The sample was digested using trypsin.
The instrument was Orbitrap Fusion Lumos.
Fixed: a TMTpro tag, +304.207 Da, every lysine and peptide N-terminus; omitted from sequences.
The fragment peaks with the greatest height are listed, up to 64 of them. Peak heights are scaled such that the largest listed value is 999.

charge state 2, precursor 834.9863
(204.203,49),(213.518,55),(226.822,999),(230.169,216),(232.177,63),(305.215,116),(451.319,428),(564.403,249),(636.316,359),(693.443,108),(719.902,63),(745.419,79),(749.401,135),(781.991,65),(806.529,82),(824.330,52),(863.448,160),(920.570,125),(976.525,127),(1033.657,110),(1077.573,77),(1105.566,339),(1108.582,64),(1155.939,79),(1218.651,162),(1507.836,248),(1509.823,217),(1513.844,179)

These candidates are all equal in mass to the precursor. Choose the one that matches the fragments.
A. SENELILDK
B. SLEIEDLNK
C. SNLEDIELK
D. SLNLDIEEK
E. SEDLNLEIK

E, i.e. SEDLNLEIK. Tally of matched b and y ions: 2 for A, 2 for B, 8 for C, 2 for D and 12 for E.

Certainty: very high, 99%
Peak annotations: {"y1": 451.319, "y2": 564.403, "y3": 693.443, "y4": 806.529, "y5": 920.570, "y6": 1033.657, "b3": 636.316, "b4": 749.401, "b5": 863.448, "b6": 976.525, "b7": 1105.566, "b8": 1218.651, "a7": 1077.573, "tag ion": 305.215}